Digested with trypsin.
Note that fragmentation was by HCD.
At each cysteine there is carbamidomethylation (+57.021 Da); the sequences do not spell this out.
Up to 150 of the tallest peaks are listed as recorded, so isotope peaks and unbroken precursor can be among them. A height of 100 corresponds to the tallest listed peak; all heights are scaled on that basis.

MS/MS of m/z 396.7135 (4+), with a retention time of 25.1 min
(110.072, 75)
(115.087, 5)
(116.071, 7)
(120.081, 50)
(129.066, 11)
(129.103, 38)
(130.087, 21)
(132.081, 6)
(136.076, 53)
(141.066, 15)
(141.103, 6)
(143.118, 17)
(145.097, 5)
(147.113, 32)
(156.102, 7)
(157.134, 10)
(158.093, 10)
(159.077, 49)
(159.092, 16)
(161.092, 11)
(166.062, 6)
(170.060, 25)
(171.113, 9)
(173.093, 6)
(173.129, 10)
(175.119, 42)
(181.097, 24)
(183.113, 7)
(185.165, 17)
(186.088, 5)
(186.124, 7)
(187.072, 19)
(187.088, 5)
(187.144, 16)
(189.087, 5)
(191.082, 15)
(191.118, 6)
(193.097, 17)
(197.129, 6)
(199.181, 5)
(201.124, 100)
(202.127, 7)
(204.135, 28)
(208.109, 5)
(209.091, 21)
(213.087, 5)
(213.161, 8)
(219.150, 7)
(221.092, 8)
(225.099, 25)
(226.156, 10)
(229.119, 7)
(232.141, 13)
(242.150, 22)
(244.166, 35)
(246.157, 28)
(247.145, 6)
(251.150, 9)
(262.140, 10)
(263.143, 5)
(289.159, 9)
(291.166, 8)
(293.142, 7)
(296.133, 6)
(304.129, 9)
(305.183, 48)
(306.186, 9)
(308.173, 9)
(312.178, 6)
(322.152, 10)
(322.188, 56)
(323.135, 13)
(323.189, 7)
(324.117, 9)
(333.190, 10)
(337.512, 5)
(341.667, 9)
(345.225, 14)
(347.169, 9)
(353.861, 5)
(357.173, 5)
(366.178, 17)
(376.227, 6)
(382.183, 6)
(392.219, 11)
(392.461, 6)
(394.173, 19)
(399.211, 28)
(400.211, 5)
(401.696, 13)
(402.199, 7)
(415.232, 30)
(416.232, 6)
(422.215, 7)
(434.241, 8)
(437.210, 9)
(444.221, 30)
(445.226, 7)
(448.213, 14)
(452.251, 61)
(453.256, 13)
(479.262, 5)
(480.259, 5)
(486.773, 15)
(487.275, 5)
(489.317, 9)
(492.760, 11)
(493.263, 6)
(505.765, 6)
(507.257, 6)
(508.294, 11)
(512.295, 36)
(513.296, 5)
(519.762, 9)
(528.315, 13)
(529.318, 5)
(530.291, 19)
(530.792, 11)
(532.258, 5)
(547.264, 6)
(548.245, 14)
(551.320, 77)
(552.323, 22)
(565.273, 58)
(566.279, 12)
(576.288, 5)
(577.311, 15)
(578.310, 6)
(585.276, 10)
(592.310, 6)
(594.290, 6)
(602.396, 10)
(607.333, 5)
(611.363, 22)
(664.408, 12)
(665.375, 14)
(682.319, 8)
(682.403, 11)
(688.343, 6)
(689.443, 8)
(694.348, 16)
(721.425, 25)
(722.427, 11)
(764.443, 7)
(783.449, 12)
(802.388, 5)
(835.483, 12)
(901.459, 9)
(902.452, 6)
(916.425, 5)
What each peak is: y1 +K = 147.113, y2 +P = 244.166, y4 +GN = 415.232, y5 +I = 528.315, y6 +H = 665.375, y6++ = 333.190, y7 +V = 764.443, y8 +A = 835.483, y9++ +H = 486.773, y10++ +S = 530.291, y10+++ = 353.861, y1-H2O = 129.103, y1-NH3 = 130.087, y2-H2O = 226.156, b2-H2O = 208.109, b2-NH3 = 209.091, b3-H2O = 323.135, b3-NH3 = 324.117, b4-H2O = 394.173, b5-H2O = 507.257, b6-H2O = 594.290, b7-H2O++ = 366.178, b8-H2O = 802.388, b8-H2O++ = 401.696, b9-H2O = 901.459, b10-H2O++ = 519.762, p-NH3++++ = 392.461, int HAV = 308.173, int HIGN = 422.215, H immonium = 110.072, b8-H2O++ M+1 = 402.199, y4 M+1 = 416.232, y9++ M+1 = 487.275, y5 M+1 = 529.318, y10++ M+1 = 530.792
Proposed peptide: QPDALSHAVHIGNPK, 99%
Explained intensity: 23%
Neutral mass: 1582.825 Da
Residues the ladder does not order: Q1-L5, G12-N13
Probable co-eluting peptide: AGIVFTGK [z=2] - b2 = 129.066, y2 = 204.135, b3 = 242.150, y3 = 305.183, y4 = 452.251, y5 = 551.320, y6 = 664.408, y7 = 721.425